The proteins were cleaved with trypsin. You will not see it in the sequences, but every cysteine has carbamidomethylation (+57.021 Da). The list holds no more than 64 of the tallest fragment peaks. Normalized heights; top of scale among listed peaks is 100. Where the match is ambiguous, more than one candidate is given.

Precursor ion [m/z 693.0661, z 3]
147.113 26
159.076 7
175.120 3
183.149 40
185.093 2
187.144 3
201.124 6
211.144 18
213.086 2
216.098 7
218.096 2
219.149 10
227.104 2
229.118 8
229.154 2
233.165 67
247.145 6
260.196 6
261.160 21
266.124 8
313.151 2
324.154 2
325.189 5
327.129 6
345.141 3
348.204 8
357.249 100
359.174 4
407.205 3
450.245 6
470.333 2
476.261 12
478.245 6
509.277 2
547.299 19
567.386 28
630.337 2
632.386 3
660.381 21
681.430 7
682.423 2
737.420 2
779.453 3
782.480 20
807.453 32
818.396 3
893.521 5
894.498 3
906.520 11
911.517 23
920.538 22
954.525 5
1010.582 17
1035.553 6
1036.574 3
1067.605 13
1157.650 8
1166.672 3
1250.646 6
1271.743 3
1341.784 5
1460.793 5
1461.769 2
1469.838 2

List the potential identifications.
1. LFPLHQALFVETNPIPIK | 99%

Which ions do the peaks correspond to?
147.11	y1
260.20	y2
357.25	y3
470.33	y4
567.39	y5
681.43	y6
782.48	y7
911.52	y8
1010.58	y9
1157.65	y10
1341.78	y12
1469.84	y13
261.16	b2
807.45	b7
920.54	b8
1067.61	b9
1166.67	b10
894.50	y8-NH3
233.17	a2
779.45	a7
183.15	internal PL-CO
201.12	internal VE-CO
211.14	internal PL
216.10	internal TN
219.15	internal FV-CO
229.12	internal VE
247.15	internal FV
266.12	internal HQ
313.15	internal TNP
325.19	internal NPI
327.13	internal ETN-H2O
345.14	internal ETN
348.20	internal PLH
450.25	internal LHQA
476.26	internal PLHQ
547.30	internal PLHQA
660.38	internal PLHQAL
682.42	y6 M+1